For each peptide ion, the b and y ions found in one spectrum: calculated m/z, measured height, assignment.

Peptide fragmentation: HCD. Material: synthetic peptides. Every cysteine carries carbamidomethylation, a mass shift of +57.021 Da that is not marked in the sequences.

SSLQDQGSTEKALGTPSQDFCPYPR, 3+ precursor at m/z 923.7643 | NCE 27
175.0713 6 b2
175.1190 4 y1
272.1717 16 y2
288.1554 6 b3
416.2140 12 b4
435.2350 4 y3
531.2409 12 b5
532.2878 36 y4
581.2728 2 b11²⁺
616.7913 7 b12²⁺
633.7822 88 y10²⁺
659.2995 5 b6
684.3061 10 y11²⁺
692.3185 24 y5
701.8441 2 b14²⁺
712.8168 2 y12²⁺
716.3210 3 b7
752.3679 4 b15²⁺
803.3530 4 b8
839.3868 26 y6
868.9249 3 y15²⁺
904.4007 2 b9
933.4462 5 y16²⁺
954.4138 27 y7
983.9700 2 y17²⁺
1027.4860 5 y18²⁺
1033.4432 5 b10
1055.9967 20 y19²⁺
1082.4724 13 y8
1120.0260 14 y20²⁺
1161.5382 2 b11
1169.5044 25 y9
1177.5396 30 y21²⁺
1232.5753 17 b12
1241.5688 12 y22²⁺
1266.5571 100 y10
1298.1108 2 y23²⁺
1345.6594 11 b13
1367.6049 7 y11
1402.6809 5 b14
1424.6263 32 y12
1503.7285 13 b15
1537.7104 6 y13
1608.7476 4 y14

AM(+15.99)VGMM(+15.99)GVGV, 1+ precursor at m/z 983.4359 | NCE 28
219.0798 17 b2
318.1482 16 b3
375.1697 36 b4
478.2330 30 y5
506.2101 38 b5
609.2735 14 y6
653.2455 48 b6
666.2949 17 y7
710.2670 71 b7
765.3633 52 y8
809.3354 100 b8
866.3569 26 b9

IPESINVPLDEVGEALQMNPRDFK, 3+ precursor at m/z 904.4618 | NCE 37
147.1128 29 y1
211.1441 45 b2
294.1812 40 y2
340.1867 12 b3
409.2082 52 y3
427.2187 60 b4
540.3028 11 b5
654.3457 28 b6
662.3621 74 y5
753.4141 78 b7
776.4050 52 y6
907.4454 80 y7
979.9857 26 y17²⁺
1035.5040 83 y8
1078.5779 16 b10
1148.5881 58 y9
1207.6205 27 b11
1219.6252 57 y10
1348.6678 15 y11
1405.6892 100 y12
1504.7577 26 y13
1633.8003 13 y14
1748.8273 9 y15
1958.9640 12 y17

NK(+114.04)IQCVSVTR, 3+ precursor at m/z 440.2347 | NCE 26
175.1190 3 y1
231.6372 2 y4²⁺
276.1666 8 y2
299.6690 6 b4²⁺
357.1881 10 b2
361.1867 3 y6²⁺
375.2350 12 y3
379.6843 5 b5²⁺
425.2160 2 y7²⁺
462.2671 100 y4
470.2722 8 b3
472.7346 1 b7²⁺
481.7580 2 y8²⁺
561.3355 17 y5
598.3307 9 b4
602.8270 3 y9²⁺
721.3661 13 y6
758.3614 15 b5
849.4247 1 y7
857.4298 1 b6

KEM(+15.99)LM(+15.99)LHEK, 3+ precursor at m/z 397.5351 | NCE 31
147.1128 83 y1
203.0938 6 b3²⁺
207.1108 34 y3²⁺
258.1448 77 b2
263.6528 6 y4²⁺
276.1554 64 y2
333.1535 6 b5²⁺
393.7126 6 y6²⁺
405.1802 34 b3
413.2143 100 y3
467.2303 6 y7²⁺
518.2643 66 b4
526.2984 77 y4
531.7515 9 y8²⁺
665.2997 6 b5
673.3338 34 y5
786.4178 15 y6